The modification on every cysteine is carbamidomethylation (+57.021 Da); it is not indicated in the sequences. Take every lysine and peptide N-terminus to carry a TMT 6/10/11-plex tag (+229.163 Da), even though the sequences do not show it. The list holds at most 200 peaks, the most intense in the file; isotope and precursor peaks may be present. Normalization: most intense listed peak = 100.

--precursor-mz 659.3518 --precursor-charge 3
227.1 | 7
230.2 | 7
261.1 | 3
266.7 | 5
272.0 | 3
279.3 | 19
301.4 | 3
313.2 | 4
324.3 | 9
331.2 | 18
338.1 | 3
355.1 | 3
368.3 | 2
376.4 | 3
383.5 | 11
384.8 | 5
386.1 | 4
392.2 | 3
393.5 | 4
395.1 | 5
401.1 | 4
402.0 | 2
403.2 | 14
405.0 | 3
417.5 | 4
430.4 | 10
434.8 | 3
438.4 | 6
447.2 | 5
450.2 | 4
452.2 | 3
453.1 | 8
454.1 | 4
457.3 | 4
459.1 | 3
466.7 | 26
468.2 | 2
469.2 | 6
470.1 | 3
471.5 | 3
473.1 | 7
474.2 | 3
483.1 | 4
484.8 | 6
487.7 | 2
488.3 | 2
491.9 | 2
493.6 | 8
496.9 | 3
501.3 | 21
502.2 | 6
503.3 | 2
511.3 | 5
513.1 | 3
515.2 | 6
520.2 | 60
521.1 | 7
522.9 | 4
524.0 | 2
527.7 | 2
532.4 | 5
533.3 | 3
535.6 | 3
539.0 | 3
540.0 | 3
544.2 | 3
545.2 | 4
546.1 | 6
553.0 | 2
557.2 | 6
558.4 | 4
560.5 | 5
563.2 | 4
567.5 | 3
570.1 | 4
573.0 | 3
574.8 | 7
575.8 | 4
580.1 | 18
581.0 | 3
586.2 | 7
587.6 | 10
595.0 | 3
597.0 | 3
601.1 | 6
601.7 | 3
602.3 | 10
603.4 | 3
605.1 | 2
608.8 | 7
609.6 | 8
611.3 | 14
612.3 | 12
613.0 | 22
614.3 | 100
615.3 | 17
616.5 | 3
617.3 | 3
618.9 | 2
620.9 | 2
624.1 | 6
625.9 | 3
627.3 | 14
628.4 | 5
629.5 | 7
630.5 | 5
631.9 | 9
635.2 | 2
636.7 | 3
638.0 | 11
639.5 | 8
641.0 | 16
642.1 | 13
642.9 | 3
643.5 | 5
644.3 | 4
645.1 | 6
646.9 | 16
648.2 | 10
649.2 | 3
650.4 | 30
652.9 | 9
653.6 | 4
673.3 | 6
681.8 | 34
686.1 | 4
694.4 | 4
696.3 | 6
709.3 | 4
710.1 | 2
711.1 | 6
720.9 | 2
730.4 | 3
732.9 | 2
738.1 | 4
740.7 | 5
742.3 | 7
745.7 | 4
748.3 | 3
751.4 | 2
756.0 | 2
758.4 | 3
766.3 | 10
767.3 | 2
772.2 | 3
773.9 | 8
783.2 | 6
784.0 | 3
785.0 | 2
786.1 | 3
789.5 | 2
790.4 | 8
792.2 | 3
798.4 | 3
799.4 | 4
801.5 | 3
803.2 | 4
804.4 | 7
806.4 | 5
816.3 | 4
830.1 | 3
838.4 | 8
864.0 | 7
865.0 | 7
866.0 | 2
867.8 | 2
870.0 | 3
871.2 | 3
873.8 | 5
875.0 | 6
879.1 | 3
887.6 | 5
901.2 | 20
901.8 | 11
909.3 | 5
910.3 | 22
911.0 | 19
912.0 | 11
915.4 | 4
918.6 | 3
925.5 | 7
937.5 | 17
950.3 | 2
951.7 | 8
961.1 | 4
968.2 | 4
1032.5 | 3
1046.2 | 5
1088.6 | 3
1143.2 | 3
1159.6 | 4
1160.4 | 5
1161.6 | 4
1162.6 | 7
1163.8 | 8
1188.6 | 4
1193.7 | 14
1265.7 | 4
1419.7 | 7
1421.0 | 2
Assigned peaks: 279.3 is y4^2+; 331.2 is y2; 430.4 is b2; 501.3 is b3; 502.2 is b3 M+1; 520.2 is y9^2+; 557.2 is y4; 614.3 is b4; 615.3 is b4 M+1; 681.8 is y12^2+; 766.3 is y6-17; 767.3 is y6-17 M+1; 773.9 is y14^2+; 838.4 is y15^2+; 901.8 is b15^2+; 937.5 is b7; 1193.7 is b10; 1265.7 is y11; 1419.7 is b12
Match: AEAIPPEAGQPEPERR
Confidence: near certain, 99%
Modified residues: only the fixed ones
Share of listed intensity explained: 27%
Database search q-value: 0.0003
Precursor neutral mass: 1975.034 Da
Stretches of unproven order: P6-E7, A8-Q10, P11-E12, P13-E14

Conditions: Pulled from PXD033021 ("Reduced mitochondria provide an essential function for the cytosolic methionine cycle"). The sample material stems from Paratrimastix pyriformis. Proteins were proteolysed with trypsin. MS/MS on Orbitrap Fusion, fragmentation by CID. Fragment masses are of low resolution, good to about 0.5 m/z.